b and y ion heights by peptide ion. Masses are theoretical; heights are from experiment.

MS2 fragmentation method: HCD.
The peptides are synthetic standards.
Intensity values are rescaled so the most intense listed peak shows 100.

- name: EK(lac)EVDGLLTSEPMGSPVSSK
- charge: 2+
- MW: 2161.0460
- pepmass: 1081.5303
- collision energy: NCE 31
147.113 -> 9 [y1]
234.145 -> 8 [y2]
321.177 -> 20 [y3]
330.166 -> 37 [b2]
420.245 -> 6 [y4]
459.209 -> 36 [b3]
517.298 -> 64 [y5]
558.277 -> 11 [b4]
604.330 -> 20 [y6]
661.352 -> 29 [y7]
673.304 -> 10 [b5]
730.325 -> 3 [b6]
751.358 -> 2 [b13++]
843.409 -> 21 [b7]
889.445 -> 100 [y9]
956.494 -> 7 [b8]
1018.487 -> 33 [y10]
1057.541 -> 3 [b9]
1105.519 -> 31 [y11]
1144.573 -> 4 [b10]
1206.567 -> 46 [y12]
1273.616 -> 4 [b11]
1319.651 -> 58 [y13]
1432.735 -> 5 [y14]
1489.757 -> 13 [y15]
1604.784 -> 27 [y16]
1703.852 -> 1 [y17]
1832.895 -> 1 [y18]
$$$$

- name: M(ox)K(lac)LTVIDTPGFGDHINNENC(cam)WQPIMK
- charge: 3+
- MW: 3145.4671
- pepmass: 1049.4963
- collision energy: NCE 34
147.113 -> 16 [y1]
278.153 -> 12 [y2]
348.159 -> 28 [b2]
391.237 -> 4 [y3]
461.243 -> 12 [b3]
488.290 -> 23 [y4]
544.289 -> 6 [b9++]
562.291 -> 6 [b4]
1076.502 -> 6 [y8]
1078.986 -> 100 [y18++]
$$$$

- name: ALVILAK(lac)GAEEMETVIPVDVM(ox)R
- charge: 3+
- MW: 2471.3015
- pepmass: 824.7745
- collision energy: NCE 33
175.119 -> 13 [y1]
185.128 -> 21 [b2]
284.197 -> 35 [b3]
322.154 -> 1 [y2]
366.689 -> 20 [y6++]
397.281 -> 23 [b4]
421.223 -> 10 [y3]
423.231 -> 3 [y7++]
510.365 -> 11 [b5]
536.250 -> 8 [y4]
581.402 -> 11 [b6]
584.335 -> 1 [b11++]
635.318 -> 6 [y5]
732.371 -> 100 [y6]
781.518 -> 10 [b7]
838.540 -> 5 [b8]
845.455 -> 31 [y7]
909.577 -> 7 [b9]
944.523 -> 9 [y8]
1026.550 -> 1 [b19++]
1038.619 -> 6 [b10]
1045.571 -> 8 [y9]
1167.662 -> 12 [b11]
1174.614 -> 3 [y10]
1298.702 -> 2 [b12]
1305.654 -> 2 [y11]
1434.697 -> 1 [y12]
$$$$